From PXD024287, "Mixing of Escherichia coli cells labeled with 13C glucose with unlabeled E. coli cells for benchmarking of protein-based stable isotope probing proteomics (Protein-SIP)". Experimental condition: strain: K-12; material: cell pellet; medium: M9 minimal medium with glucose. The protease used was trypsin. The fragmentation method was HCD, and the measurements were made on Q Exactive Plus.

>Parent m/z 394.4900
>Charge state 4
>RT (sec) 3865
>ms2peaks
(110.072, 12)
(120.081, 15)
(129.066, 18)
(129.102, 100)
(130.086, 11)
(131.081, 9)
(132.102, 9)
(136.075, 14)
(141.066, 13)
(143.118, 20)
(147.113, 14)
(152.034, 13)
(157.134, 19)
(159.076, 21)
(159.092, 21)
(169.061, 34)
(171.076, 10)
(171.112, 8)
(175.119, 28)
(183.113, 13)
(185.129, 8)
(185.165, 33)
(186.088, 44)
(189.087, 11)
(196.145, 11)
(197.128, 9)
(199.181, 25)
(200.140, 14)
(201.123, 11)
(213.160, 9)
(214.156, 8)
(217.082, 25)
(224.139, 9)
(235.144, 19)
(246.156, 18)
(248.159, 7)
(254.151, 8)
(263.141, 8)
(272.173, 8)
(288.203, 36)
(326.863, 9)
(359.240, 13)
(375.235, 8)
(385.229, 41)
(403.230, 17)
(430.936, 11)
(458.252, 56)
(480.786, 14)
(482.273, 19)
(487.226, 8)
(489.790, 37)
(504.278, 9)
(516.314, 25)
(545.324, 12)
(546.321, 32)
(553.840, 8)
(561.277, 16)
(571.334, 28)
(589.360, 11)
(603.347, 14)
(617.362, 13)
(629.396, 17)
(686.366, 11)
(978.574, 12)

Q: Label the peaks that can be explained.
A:
ion	m/z
y1	147.113
y2	248.159
y4	482.273
y9	978.574
y9++	489.790
y9+++	326.863
y10++	553.840
y11++	589.360
y12+++	430.936
b2	186.088
y1-H2O	129.102
y1-NH3	130.086
y9-H2O++	480.786
y10-NH3++	545.324
b2-NH3	169.061
immonium H	110.072

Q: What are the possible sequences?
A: GQVLAKPGTIKPHTK (prob. 0.99)

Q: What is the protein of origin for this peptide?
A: Elongation factor Tu (tufA, P0A6N3), residues 290 to 304.

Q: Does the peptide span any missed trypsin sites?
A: It has none.

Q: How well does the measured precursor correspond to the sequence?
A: Theoretical m/z 394.4899; mass error +0.3 ppm.